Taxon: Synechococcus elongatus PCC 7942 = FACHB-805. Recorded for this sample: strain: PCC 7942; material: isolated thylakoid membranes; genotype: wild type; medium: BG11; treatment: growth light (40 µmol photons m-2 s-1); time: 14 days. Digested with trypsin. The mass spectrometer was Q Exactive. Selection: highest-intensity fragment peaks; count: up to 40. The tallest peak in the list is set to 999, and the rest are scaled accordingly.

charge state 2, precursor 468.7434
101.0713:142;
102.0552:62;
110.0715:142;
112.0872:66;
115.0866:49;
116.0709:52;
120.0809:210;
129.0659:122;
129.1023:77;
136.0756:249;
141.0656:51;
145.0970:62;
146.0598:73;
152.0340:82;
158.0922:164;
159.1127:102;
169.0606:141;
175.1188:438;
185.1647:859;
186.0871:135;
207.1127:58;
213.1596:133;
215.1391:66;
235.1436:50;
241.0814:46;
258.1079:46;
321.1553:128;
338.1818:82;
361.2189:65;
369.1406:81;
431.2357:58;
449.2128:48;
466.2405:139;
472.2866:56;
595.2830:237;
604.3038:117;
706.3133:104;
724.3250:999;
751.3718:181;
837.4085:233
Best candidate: VIEEQYR
How sure: 99%
Modifications: none
Precursor mass error: +1.1 ppm
Matched intensity: 67%
Bond coverage: 6 of 6
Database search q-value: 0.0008
Observed mass: 935.472 Da
Stretches of unproven order: none
Interpreted peaks: 175.12: y1, 338.18: y2, 466.24: y3, 595.28: y4, 724.33: y5, 837.41: y6, 213.16: b2, 158.09: y1-NH3, 321.16: y2-NH3, 449.21: y3-NH3, 706.31: y5-H2O, 185.16: a2, 258.11: int. EQ, 101.07: Imm-Q, 102.06: Imm-E, 112.09: Imm-R-NH3, 136.08: Imm-Y